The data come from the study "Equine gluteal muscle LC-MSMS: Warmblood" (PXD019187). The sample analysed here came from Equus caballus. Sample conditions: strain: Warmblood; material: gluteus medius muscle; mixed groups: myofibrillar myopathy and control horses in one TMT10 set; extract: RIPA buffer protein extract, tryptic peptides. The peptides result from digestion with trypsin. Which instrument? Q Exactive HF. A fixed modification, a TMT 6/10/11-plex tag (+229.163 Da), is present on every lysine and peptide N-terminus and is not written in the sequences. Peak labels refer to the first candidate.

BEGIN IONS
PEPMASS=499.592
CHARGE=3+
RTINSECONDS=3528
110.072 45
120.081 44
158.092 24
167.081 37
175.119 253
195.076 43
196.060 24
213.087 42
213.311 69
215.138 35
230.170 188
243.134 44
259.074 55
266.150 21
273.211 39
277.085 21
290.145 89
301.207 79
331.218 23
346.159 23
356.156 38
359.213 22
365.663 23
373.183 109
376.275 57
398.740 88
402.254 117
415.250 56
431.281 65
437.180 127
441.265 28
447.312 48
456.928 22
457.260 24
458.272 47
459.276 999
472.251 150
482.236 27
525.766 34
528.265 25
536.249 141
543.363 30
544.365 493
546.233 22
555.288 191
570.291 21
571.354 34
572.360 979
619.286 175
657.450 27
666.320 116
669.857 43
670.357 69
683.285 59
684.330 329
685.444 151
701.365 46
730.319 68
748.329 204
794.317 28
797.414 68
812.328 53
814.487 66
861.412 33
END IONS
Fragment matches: 158.092 -> y1-NH3, 175.119 -> y1, 215.138 -> internal IE-CO, 230.170 -> tag ion, 243.134 -> internal IE, 259.074 -> internal EM(+15.99)-H2O, 273.211 -> a1, 277.085 -> internal EM(+15.99), 290.145 -> y2, 301.207 -> b1, 373.183 -> y3-CH4SO, 402.254 -> b2, 431.281 -> a3, 437.180 -> y3, 441.265 -> b3-H2O, 459.276 -> b3, 472.251 -> y4-CH4SO, 536.249 -> y4, 544.365 -> a4, 572.360 -> b4, 619.286 -> y5-CH4SO, 657.450 -> a5, 683.285 -> y5, 685.444 -> b5, 748.329 -> y6-CH4SO, 794.317 -> y6-H2O, 812.328 -> y6, 814.487 -> b6, 861.412 -> y7-CH4SO
Sequences that fit: {"ATGIIEM(+15.99)VM(+15.99)DR": 0.99}
Elemental formula: C59[13C]4H110N15[15N]O21S2
Bond coverage: 10 of 10
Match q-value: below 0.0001
Species: Equus caballus